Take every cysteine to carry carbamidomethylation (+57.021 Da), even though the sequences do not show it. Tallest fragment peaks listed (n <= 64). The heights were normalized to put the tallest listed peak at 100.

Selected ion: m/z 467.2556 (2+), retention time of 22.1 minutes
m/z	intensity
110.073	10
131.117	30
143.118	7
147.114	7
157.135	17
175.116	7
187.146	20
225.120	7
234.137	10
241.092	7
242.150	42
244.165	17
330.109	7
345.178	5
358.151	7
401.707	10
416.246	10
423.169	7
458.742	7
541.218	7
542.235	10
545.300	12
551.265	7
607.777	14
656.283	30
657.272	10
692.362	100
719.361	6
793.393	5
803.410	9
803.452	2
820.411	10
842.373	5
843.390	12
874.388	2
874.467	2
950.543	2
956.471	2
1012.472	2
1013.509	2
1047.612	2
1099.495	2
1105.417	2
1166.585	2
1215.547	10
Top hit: LQFEATPK
ID confidence: 99%
Could also be: nothing close
Calculated mass: 932.4967 Da | Error: -0.1 ppm | Backbone bonds with an ion: 6 of 7 | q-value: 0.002 | Protein match: Uncharacterized protein LOC101509004 (LOC101509004, A0A1S2YG01) | Organism: Cicer arietinum
Peak identities: {"147.114": "y1", "244.165": "y2", "416.246": "y4", "545.300": "y5", "692.362": "y6", "820.411": "y7", "242.150": "b2", "401.707": "y7-H2O++", "225.120": "b2-NH3", "458.742": "prec-NH3++"}

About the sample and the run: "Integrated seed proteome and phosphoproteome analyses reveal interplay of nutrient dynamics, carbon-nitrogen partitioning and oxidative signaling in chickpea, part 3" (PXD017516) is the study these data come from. Derived from Cicer arietinum. Enzyme used for proteolysis: trypsin. Note that the instrument was TripleTOF 6600.